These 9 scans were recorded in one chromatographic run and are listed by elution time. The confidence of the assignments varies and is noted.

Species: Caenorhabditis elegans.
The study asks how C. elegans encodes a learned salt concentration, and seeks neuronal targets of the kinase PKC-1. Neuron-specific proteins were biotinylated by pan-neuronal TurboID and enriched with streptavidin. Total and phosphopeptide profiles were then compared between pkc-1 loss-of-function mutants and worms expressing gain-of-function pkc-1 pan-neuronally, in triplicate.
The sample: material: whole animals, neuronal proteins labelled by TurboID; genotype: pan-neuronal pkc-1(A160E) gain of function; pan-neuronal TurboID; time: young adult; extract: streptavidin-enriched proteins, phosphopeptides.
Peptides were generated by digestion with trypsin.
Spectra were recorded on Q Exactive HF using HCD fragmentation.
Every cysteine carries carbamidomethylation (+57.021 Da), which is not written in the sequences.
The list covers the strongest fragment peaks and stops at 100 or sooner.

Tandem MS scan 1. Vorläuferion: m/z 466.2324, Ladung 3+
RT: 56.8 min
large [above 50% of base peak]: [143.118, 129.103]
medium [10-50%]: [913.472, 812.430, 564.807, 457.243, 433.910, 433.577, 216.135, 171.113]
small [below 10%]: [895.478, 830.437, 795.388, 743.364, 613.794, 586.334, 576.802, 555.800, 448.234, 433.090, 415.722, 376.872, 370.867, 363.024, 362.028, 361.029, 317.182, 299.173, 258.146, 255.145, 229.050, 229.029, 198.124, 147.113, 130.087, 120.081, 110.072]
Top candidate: GISKT[Phospho]PSDRVEK
Est. probability: 0.90
Chemical formula: C55H98N17O23P; Bond coverage: 4 of 11; Observed mass: 1395.675 Da
Peaks accounted for: 143.118: a2; 129.103: y1-18; 216.135: internal-SK; 564.807: y10-98^2+; 812.430: y7-18; 457.243: y8-98^2+; 171.113: b2; 913.472: y8-98; 433.910: parent-98^3+ M+1; 433.577: parent-98^3+; 130.087: y1-17; 415.722: y7^2+; 830.437: y7; 198.124: internal-SK-18; 613.794: y10^2+; 147.113: y1; 258.146: b3; 576.802: b11-98^2+

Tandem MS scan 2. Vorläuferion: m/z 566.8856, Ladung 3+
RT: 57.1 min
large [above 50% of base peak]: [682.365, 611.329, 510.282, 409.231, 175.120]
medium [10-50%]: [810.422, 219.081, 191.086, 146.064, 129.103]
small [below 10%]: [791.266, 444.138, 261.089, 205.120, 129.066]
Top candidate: MSS[Phospho]GSDDEQATTPHR
Est. probability: 0.45
Could also be: MSSGS[Phospho]DDEQATTPHR, 0.40; MS[Phospho]SGSDDEQATTPHR, 0.15
The fragments leave the site open.
Observed mass: 1697.635 Da
Peaks accounted for under the best match: 409.231: y3; 611.329: y5; 682.365: y6; 175.120: y1; 510.282: y4; 191.086: a2; 810.422: y7; 219.081: b2; 205.120: y3^2+

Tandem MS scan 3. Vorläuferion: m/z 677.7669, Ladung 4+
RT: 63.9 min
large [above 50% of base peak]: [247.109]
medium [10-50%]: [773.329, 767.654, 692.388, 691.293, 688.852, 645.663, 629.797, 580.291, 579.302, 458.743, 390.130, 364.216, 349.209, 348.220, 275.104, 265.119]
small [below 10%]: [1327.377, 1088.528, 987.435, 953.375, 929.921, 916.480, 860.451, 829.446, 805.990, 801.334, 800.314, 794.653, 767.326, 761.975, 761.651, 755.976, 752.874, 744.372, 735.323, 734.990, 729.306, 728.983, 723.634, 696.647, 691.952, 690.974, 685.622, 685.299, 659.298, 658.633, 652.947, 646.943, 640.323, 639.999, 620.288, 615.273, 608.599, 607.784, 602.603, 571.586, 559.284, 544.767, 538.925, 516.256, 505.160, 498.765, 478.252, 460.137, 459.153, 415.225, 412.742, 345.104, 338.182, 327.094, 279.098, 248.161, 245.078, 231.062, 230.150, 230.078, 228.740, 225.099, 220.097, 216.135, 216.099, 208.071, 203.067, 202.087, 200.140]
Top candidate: EYDDNDDETRS[Phospho]EAGDSHITETTK
Est. probability: 0.60
Could also be: EYDDNDDET[Phospho]RSEAGDSHITETTK, 0.35
The fragments leave the site open.
Observed mass: 2707.038 Da
Peaks accounted for under the best match: 265.119: a2; 275.104: b2-18; 458.743: y8^2+; 579.302: y5; 692.388: y6; 390.130: b3-18; 767.654: y20^3+; 691.293: y18^3+; 349.209: y3; 580.291: y11^2+; 544.767: y10^2+; 729.306: y19^3+; 248.161: y2; 231.062: internal-DD; 225.099: internal-SH; 805.990: y21^3+; 652.947: y17^3+; 203.067: internal-DS; 415.225: y7^2+; 345.104: internal-DDN; 571.586: y15^3+; 916.480: y8; 230.078: internal-DN; 829.446: y7; 245.078: internal-DE; 1088.528: y10; 279.098: internal-YD; 505.160: b4-18; 929.921: y17-98^2+; 987.435: y18-98^2+; 478.252: y4; 338.182: y6-17^2+; 516.256: y9^2+; 230.150: y2-18

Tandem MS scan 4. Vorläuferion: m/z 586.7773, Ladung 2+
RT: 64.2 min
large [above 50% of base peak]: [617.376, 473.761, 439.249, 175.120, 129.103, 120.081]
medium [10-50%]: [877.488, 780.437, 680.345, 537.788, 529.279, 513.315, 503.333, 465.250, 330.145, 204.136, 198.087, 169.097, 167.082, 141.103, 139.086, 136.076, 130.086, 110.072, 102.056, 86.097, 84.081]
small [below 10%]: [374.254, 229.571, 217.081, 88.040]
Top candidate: GAS[Phospho]PYNSLKR
Est. probability: 0.98
Chemical formula: C47H78N15O18P; Bond coverage: 5 of 9; Observed mass: 1171.540 Da
Peaks accounted for: 473.761: y8-98^2+; 439.249: y7^2+; 175.120: y1; 617.376: y5; 84.081: imm K-17; 877.488: y7; 198.087: b3-98; 537.788: parent-98^2+; 780.437: y6; 86.097: imm L/I; 136.076: imm Y; 503.333: y4

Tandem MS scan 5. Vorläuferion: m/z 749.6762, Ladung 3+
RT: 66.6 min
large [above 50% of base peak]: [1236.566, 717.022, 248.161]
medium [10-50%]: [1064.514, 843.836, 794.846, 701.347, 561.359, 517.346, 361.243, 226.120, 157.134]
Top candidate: RTSSGS[Phospho]LNKGDSEDGDVTLTK
Est. probability: 0.25
Could also be: RTSS[Phospho]GSLNKGDSEDGDVTLTK, 0.25; RTS[Phospho]SGSLNKGDSEDGDVTLTK, 0.25; RT[Phospho]SSGSLNKGDSEDGDVTLTK, 0.15
The fragments leave the site open.
Observed mass: 2246.007 Da
Peaks accounted for under the best match: 248.161: y2; 717.022: parent-98^3+; 1236.566: y12; 843.836: b16^2+; 794.846: b16-98^2+; 561.359: y5; 1064.514: y10; 361.243: y3

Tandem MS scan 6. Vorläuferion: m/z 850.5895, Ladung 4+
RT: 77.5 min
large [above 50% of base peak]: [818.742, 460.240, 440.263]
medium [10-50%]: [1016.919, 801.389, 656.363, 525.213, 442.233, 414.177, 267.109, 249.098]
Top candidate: EHFEPEDDHSHVVESQEYS[Phospho]ASGS[Phospho]PVPSEK
Est. probability: 0.15
Could also be: EHFEPEDDHSHVVESQEYSAS[Phospho]GS[Phospho]PVPSEK, 0.10; EHFEPEDDHS[Phospho]HVVESQEYSASGS[Phospho]PVPSEK, 0.10; EHFEPEDDHSHVVES[Phospho]QEYSASGS[Phospho]PVPSEK, 0.10
The fragments leave the site open.
Observed mass: 3398.329 Da
Peaks accounted for under the best match: 460.240: y4; 267.109: b2; 414.177: b3; 525.213: b4-18; 249.098: b2-18; 656.363: y6; 442.233: y4-18

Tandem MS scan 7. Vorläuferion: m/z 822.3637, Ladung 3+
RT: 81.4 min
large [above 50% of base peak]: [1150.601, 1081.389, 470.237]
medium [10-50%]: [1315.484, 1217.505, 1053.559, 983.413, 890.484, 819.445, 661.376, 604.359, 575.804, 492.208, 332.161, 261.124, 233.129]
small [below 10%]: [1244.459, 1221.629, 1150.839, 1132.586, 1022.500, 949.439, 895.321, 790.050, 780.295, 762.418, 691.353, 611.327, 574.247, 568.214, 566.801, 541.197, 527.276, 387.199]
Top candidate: RTET[Phospho]PDDGEYAPYAGTGPGFRK
Est. probability: 0.95
Chemical formula: C104H154N29O39P; Bond coverage: 13 of 21; Observed mass: 2464.069 Da
Peaks accounted for: 1150.601: y11; 1081.389: b9; 470.237: b4-98; 819.445: y8; 575.804: y11^2+; 1315.484: b11; 890.484: y9; 233.129: internal-PY-28; 1053.559: y10; 1217.505: b11-98; 261.124: internal-PY; 604.359: y5; 661.376: y6; 492.208: b9-98^2+; 983.413: b9-98; 332.161: internal-YAP; 1244.459: b10; 1221.629: y12; 541.197: b9^2+; 949.439: y18^2+; 895.321: b7; 611.327: y12^2+; 762.418: y7; 387.199: b3; 780.295: b6; 1132.586: y11-18; 566.801: y11-18^2+; 568.214: b4; 527.276: y10^2+

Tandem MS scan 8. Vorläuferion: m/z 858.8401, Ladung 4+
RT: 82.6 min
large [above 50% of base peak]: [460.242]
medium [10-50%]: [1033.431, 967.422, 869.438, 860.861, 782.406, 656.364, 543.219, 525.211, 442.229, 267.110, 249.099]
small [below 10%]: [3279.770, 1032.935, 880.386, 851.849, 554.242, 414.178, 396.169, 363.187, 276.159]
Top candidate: EHFEPEDDQEHVVESQEYS[Phospho]ASGS[Phospho]PVPSEK
Est. probability: 0.60
Could also be: EHFEPEDDQEHVVESQEY[Phospho]SASGS[Phospho]PVPSEK, 0.25
The fragments leave the site open.
Observed mass: 3431.331 Da
Peaks accounted for under the best match: 460.242: y4; 267.110: b2; 543.219: b4; 656.364: y6; 249.099: b2-18; 782.406: y8-98; 525.211: b4-18; 869.438: y9-98; 442.229: y4-18; 1033.431: b17^2+ M+1; 860.861: b14^2+; 967.422: y9; 414.178: b3; 1032.935: b17^2+; 851.849: b14-18^2+; 880.386: y8; 554.242: y11-98^2+; 363.187: y3; 276.159: y2; 396.169: b3-18

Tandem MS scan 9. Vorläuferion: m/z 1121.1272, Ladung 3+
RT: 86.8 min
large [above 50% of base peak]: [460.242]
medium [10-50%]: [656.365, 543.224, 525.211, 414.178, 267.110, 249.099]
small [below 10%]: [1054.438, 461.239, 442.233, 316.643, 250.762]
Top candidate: EHFEPEDDHSYVVESQEYSSSGS[Phospho]PVPSEK
Est. probability: 0.30
Could also be: EHFEPEDDHSYVVESQEYSSS[Phospho]GSPVPSEK, 0.05; EHFEPEDDHSYVVESQEYSS[Phospho]SGSPVPSEK, 0.05; EHFEPEDDHSYVVESQEYS[Phospho]SSGSPVPSEK, 0.05
The fragments leave the site open.
Observed mass: 3360.360 Da
Peaks accounted for under the best match: 460.242: y4; 267.110: b2; 414.178: b3; 249.099: b2-18; 656.365: y6; 543.224: b4; 525.211: b4-18; 1054.438: y10; 442.233: y4-18